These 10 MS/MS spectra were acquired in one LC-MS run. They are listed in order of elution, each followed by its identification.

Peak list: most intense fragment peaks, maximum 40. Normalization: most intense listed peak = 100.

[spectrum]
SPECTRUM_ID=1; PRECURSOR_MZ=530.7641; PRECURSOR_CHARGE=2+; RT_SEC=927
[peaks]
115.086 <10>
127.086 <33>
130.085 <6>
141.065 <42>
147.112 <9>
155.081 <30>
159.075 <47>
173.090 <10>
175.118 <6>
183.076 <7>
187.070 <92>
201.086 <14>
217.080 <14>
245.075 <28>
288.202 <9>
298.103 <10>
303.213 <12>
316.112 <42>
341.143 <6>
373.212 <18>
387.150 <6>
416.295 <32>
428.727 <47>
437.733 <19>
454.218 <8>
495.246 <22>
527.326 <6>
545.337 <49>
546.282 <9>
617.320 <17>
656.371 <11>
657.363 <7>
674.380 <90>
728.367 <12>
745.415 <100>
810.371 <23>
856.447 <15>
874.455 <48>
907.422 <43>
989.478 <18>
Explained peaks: 130.085: y1-NH3; 147.112: y1; 159.075: a2; 173.090: internal EA-CO; 183.076: internal EA-H2O; 187.070: b2; 201.086: internal EA; 217.080: internal DE-CO; 245.075: internal DE; 298.103: b3-H2O; 303.213: y2; 316.112: b3; 373.212: y6++; 387.150: b4; 416.295: y3; 428.727: y7-H2O++; 437.733: y7++; 495.246: y8++; 527.326: y4-H2O; 545.337: y4; 656.371: y5-H2O; 674.380: y5; 745.415: y6; 856.447: y7-H2O; 874.455: y7; 989.478: y8
Likeliest peptide: ADEAEELRK (99%)
Chemical formula: C43H73N13O18 | Precursor mass error: -5.7 ppm | Bonds covered: 8 of 8 | Observed mass: 1059.514 Da

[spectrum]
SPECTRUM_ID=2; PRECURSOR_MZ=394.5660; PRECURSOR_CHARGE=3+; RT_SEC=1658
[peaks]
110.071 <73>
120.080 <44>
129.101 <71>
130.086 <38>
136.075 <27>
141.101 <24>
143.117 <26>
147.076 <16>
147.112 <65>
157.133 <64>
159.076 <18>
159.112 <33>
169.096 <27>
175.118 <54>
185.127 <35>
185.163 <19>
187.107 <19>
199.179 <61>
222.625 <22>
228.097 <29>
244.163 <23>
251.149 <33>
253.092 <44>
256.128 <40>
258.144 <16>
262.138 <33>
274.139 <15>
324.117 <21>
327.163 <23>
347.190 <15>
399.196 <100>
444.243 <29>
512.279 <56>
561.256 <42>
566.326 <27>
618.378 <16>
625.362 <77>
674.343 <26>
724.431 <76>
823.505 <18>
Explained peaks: 110.071: Imm-H; 129.101: y1-H2O; 130.086: y1-NH3; 147.112: y1; 157.133: a2; 159.076: internal AS; 159.112: internal SV-CO; 169.096: internal SV-H2O; 185.127: b2; 187.107: internal SV; 244.163: a3; 251.149: internal IH; 253.092: internal HD; 256.128: internal SSV-H2O; 262.138: y2; 274.139: internal SSV; 399.196: y3; 512.279: y4; 625.362: y5; 724.431: y6; 823.505: y7
Likeliest peptide: IASSVVIIHDK (99%)
Chemical formula: C53H92N14O16 | Precursor mass error: -4.6 ppm | Bonds covered: 8 of 10 | Observed mass: 1180.676 Da

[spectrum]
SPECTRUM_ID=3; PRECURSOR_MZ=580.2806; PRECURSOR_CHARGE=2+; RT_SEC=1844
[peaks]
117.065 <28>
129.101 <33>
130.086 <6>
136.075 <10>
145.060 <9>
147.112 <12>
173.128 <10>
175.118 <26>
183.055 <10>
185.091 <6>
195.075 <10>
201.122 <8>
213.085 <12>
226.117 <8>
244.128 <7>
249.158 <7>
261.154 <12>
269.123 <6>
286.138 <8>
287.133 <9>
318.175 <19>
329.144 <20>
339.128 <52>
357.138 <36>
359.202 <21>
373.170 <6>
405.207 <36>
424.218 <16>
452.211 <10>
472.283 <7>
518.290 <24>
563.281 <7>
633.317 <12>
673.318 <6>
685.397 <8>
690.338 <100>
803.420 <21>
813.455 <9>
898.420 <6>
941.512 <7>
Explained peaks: 117.065: internal GS-CO; 129.101: y1-H2O; 130.086: y1-NH3; 145.060: internal GS; 147.112: y1; 173.128: internal SL-CO; 185.091: a2; 195.075: b2-H2O; 201.122: internal SL; 213.085: b2; 244.128: y2-NH3; 261.154: y2; 286.138: internal LGD; 318.175: y3; 329.144: a4; 339.128: b4-H2O; 357.138: b4; 373.170: internal SLGD; 405.207: y4; 452.211: b5-H2O; 518.290: y5; 633.317: y6; 690.338: y7; 803.420: y8
Likeliest peptide: [Gln->pyro-Glu]-QTGSLGDISGNK (99%)
Chemical formula: C47H78N14O20 | Precursor mass error: -4.3 ppm | Bonds covered: 9 of 11 | Observed mass: 1158.547 Da

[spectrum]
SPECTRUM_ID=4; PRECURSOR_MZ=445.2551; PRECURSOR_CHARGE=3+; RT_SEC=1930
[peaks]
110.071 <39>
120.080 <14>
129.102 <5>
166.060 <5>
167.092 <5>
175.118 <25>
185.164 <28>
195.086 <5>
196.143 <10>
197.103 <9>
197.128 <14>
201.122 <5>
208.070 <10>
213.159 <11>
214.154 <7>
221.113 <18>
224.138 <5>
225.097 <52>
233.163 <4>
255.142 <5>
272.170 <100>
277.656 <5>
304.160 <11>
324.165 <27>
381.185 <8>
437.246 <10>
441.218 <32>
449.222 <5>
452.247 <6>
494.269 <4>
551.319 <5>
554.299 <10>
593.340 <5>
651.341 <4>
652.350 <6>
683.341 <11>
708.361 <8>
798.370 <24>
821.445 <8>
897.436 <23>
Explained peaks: 110.071: Imm-H; 175.118: y1; 214.154: a2; 224.138: b2-H2O; 255.142: y2-NH3; 272.170: y2; 381.185: internal HKD; 452.247: b4-H2O; 494.269: internal LHKD; 551.319: b5-H2O; 652.350: y5
Likeliest peptide: QLLDVLHKDPR (90%)
Chemical formula: C59H100N18O17 | Precursor mass error: -5.9 ppm | Bonds covered: 3 of 10 | Observed mass: 1332.743 Da

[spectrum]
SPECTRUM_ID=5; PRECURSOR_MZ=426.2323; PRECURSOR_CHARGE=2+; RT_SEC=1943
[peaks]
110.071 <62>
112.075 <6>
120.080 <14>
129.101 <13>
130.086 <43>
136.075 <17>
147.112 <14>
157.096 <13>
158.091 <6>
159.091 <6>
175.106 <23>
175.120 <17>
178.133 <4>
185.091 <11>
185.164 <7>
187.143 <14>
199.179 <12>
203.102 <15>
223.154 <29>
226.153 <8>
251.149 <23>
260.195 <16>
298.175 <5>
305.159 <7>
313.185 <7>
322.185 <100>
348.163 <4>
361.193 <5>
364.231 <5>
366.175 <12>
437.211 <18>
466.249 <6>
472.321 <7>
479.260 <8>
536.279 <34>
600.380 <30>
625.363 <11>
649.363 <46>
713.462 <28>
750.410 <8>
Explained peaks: 120.080: Imm-F; 158.091: y1-NH3; 175.106: a2; 175.120: y1; 185.091: b2-H2O; 203.102: b2; 298.175: b3-H2O; 305.159: y2-NH3; 322.185: y2; 437.211: y3; 536.279: y4; 649.363: y5; 750.410: y6
Likeliest peptide: TTIVDFR (99%)
Chemical formula: C38H62N10O12 | Precursor mass error: -5.7 ppm | Bonds covered: 6 of 6 | Observed mass: 850.450 Da

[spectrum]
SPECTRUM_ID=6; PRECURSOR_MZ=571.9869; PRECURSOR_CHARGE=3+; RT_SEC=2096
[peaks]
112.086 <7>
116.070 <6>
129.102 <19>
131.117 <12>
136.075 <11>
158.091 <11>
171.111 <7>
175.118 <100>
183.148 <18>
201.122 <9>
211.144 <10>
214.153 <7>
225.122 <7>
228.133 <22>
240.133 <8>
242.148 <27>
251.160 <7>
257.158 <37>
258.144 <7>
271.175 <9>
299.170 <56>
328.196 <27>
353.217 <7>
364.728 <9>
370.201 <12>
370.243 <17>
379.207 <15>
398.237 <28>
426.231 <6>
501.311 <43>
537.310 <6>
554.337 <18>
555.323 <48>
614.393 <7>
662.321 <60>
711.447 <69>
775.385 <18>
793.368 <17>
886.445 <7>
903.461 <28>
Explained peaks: 112.086: Imm-R-NH3; 136.075: Imm-Y; 158.091: y1-NH3; 175.118: y1; 240.133: b2-H2O; 251.160: y4++; 258.144: b2; 353.217: b3-H2O; 501.311: y4; 614.393: y5; 711.447: y6; 793.368: b7
Likeliest peptide: EKIDYSGPIPLPTKR (90%)
Chemical formula: C78H128N20O23 | Precursor mass error: -4.2 ppm | Bonds covered: 6 of 14 | Observed mass: 1712.939 Da

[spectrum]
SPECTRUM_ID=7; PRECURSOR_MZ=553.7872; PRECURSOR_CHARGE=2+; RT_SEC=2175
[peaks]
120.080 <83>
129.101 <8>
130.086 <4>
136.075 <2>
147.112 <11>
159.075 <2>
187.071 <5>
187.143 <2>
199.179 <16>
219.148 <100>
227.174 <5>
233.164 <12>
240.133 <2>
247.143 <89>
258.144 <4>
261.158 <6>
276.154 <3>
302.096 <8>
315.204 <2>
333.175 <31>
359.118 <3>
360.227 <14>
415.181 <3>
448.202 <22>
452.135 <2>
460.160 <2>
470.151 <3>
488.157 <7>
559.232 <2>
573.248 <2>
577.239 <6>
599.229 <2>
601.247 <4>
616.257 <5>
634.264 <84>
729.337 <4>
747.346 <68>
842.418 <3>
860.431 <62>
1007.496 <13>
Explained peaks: 120.080: Imm-F; 129.101: y1-H2O; 130.086: y1-NH3; 147.112: y1; 159.075: internal GE-CO; 187.071: internal GE; 199.179: internal LI-CO; 219.148: a2; 227.174: internal LI; 233.164: internal FL-CO; 247.143: b2; 258.144: y2-H2O; 261.158: internal FL; 276.154: y2; 302.096: internal GED; 333.175: y3; 359.118: internal GEDG; 360.227: b3; 415.181: internal IGED; 448.202: y4; 559.232: y5-H2O; 577.239: y5; 616.257: y6-H2O; 634.264: y6; 729.337: y7-H2O; 747.346: y7; 842.418: y8-H2O; 860.431: y8; 1007.496: y9
Likeliest peptide: VFLIGEDGEK (99%)
Chemical formula: C50H79N11O17 | Precursor mass error: -5.1 ppm | Bonds covered: 9 of 9 | Observed mass: 1105.560 Da

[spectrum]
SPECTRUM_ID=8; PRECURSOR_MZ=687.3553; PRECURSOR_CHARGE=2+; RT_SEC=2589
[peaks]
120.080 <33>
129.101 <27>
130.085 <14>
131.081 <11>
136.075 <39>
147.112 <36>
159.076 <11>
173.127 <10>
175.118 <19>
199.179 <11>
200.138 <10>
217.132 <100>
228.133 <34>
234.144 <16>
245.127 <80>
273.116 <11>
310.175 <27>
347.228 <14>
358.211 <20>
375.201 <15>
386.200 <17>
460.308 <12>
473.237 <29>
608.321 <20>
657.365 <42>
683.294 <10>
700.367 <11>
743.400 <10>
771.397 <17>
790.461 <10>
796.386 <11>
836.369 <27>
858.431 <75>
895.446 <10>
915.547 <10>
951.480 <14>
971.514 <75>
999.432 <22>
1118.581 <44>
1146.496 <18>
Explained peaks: 120.080: Imm-F; 129.101: y1-H2O; 130.085: y1-NH3; 131.081: a2; 136.075: Imm-Y; 147.112: y1; 159.076: b2; 217.132: internal PF-CO; 228.133: a3; 245.127: internal PF; 273.116: internal SAN; 310.175: y2; 358.211: internal PFL; 386.200: y6++; 473.237: y3; 608.321: y10++; 700.367: y5; 771.397: y6; 858.431: y7; 971.514: y8; 1118.581: y9
Likeliest peptide: ASPFLSANIYYK (99%)
Chemical formula: C66H96N14O18 | Precursor mass error: -4.8 ppm | Bonds covered: 9 of 11 | Observed mass: 1372.696 Da

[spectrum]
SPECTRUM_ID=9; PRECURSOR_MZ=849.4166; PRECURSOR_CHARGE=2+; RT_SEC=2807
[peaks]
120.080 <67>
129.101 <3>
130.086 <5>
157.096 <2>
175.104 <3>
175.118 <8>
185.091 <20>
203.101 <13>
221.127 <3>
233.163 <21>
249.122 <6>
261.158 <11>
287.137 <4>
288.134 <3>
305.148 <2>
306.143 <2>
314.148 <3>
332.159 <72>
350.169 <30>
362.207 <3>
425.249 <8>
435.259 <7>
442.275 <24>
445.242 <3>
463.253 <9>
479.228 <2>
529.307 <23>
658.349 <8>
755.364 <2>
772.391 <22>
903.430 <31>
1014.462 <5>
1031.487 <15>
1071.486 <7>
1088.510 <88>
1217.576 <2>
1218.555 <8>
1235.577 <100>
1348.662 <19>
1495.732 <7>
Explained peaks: 120.080: Imm-F; 175.104: a2; 175.118: y1; 185.091: b2-H2O; 203.101: b2; 221.127: internal TF-CO; 233.163: internal FI-CO; 249.122: internal TF; 261.158: internal FI; 332.159: b3-H2O; 350.169: b3; 362.207: internal TFI; 425.249: y4-NH3; 435.259: a4; 442.275: y4; 445.242: b4-H2O; 463.253: b4; 529.307: y5; 658.349: y6; 755.364: y7-NH3; 772.391: y7; 903.430: y8; 1014.462: y9-NH3; 1031.487: y9; 1071.486: y10-NH3; 1088.510: y10; 1217.576: y11-H2O; 1218.555: y11-NH3; 1235.577: y11; 1348.662: y12; 1495.732: y13
Likeliest peptide: TTFIFGQMNESPGLR (99%)
Chemical formula: C75H116N20O23S | Precursor mass error: -3.3 ppm | Bonds covered: 11 of 14 | Observed mass: 1696.819 Da

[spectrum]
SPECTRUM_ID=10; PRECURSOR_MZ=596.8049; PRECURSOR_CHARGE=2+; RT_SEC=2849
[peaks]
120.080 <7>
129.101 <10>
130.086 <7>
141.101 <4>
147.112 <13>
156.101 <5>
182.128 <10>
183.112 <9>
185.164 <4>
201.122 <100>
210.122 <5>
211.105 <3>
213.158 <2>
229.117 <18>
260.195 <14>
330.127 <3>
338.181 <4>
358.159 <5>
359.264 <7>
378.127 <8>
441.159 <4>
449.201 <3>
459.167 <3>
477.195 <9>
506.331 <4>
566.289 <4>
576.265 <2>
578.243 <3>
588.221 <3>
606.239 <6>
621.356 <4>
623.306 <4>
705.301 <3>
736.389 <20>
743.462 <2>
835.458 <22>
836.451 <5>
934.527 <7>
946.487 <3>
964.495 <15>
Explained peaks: 120.080: Imm-F; 129.101: y1-H2O; 130.086: y1-NH3; 147.112: y1; 185.164: internal VI-CO; 201.122: a2; 211.105: b2-H2O; 213.158: internal VI; 229.117: b2; 260.195: y2; 330.127: internal VDD; 358.159: b3; 359.264: y3; 378.127: internal DDF; 459.167: internal EVDD; 477.195: internal VDDF; 506.331: y4; 621.356: y5; 736.389: y6; 835.458: y7; 946.487: y8-H2O; 964.495: y8
Likeliest peptide: DIEVDDFVIK (99%)
Chemical formula: C54H85N11O19 | Precursor mass error: -5.9 ppm | Bonds covered: 8 of 9 | Observed mass: 1191.595 Da

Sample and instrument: Proteolysis: trypsin. Fragmentation: HCD; instrument: Orbitrap Exploris 480.